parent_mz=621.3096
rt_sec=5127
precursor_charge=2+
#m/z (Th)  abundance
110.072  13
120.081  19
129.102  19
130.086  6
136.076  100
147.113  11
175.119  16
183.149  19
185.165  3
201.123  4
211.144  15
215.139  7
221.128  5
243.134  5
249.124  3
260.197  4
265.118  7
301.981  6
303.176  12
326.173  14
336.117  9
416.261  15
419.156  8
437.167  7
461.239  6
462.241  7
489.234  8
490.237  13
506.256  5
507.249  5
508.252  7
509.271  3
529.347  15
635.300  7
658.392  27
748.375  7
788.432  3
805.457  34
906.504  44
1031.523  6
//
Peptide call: DGYTFELIQR (0.99)
Calculated monoisotopic mass: 1240.6088 Da
Precursor mass error: -3.3 ppm
Matched intensity: 64%
Backbone bonds with an ion: 7 of 9
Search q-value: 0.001
Specificity: one end was not made by the enzyme
Residues whose order the peaks leave open: D1-Y3
Annotated peaks:
- 120.081: imm(F)
- 136.076: imm(Y)
- 175.119: y1
- 215.139: internal EL-CO
- 221.128: internal TF-CO
- 243.134: internal EL
- 249.124: internal TF
- 265.118: internal YT
- 303.176: y2
- 336.117: b3
- 416.261: y3
- 419.156: b4-H2O
- 437.167: b4
- 529.347: y4
- 658.392: y5
- 788.432: y6-NH3
- 805.457: y6
- 906.504: y7

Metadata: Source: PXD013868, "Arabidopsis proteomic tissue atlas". Origin (species): Arabidopsis thaliana. Tissues homogenized, trypsin digested; full proteome fractionated by hydrophilic strong anion exchange (24 fractions), phosphopeptides IMAC-enriched and basic RP fractionated; native SEC (Superose 6, 80 fractions); DDA on Q Exactive HF. Conditions of this sample: strain: Columbia-0; genotype: wild type. The enzyme used for digestion was trypsin. How were the spectra acquired? On Q Exactive HF, using HCD.